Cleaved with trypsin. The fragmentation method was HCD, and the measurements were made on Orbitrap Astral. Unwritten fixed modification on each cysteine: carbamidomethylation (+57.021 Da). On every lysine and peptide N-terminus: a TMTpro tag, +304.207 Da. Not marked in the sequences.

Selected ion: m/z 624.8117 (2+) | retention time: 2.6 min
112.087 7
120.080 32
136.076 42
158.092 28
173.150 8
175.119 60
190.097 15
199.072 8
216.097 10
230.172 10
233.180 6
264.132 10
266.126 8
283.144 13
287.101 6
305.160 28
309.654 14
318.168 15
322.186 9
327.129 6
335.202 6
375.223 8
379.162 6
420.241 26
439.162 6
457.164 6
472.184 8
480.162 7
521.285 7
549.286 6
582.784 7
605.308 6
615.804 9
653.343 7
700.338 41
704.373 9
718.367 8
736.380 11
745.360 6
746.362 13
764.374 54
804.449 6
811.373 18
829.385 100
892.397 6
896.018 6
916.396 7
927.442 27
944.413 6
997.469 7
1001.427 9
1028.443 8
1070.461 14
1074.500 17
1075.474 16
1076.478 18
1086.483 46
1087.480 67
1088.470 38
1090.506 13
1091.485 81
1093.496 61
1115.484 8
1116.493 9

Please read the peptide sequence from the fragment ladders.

The 2+ precursor ion, m/z 624.8117, has neutral mass 1247.609 Da.

The y series is read from the C-terminus and starts from water plus a proton (19.018):
y1 175.119: +156.101 = R
y2 322.186: +147.067 = F
y(n) 700.338: +378.152 = a gap, left open
y(n) 829.385: +129.047 = E
The gap from the last y ion to the whole peptide (MH+) is 419.23, which corresponds to D with the terminal +304.21

b series, N-terminal end first, starting from the mass of a proton (1.007):
b1 420.241: +419.234 = D with the terminal +304.21
b2 549.286: +129.045 = E
b4 764.374: +215.088 = a gap that could be N + T, or Q + S
b5 927.442: +163.068 = Y
b6 1074.500: +147.058 = F
Mass difference, last b ion to MH+ minus H2O: 156.11 = R

These singly charged ions give only part of the sequence: DE<215.088>YFR.

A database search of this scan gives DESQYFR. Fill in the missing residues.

215.088 = SQ (calculated 215.091)
The whole peptide comes to 1247.611 Da, against 1247.609 measured.

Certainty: 90%
Annotation: Imm-R-NH3 (112.087), Imm-F (120.080), Imm-Y (136.076), y(1)-NH3 (158.092), y(1) (175.119), internal SQ (216.097), y(2)-NH3 (305.160), y(2) (322.186), internal SQY (379.162), b(1) (420.241), a(2) (521.285), b(2) (549.286), p-H2O++ (615.804), y(5) (700.338), a(4) (736.380), b(4)-H2O (746.362), b(4) (764.374), y(6)-H2O (811.373), y(6) (829.385), b(5) (927.442), b(6) (1074.500)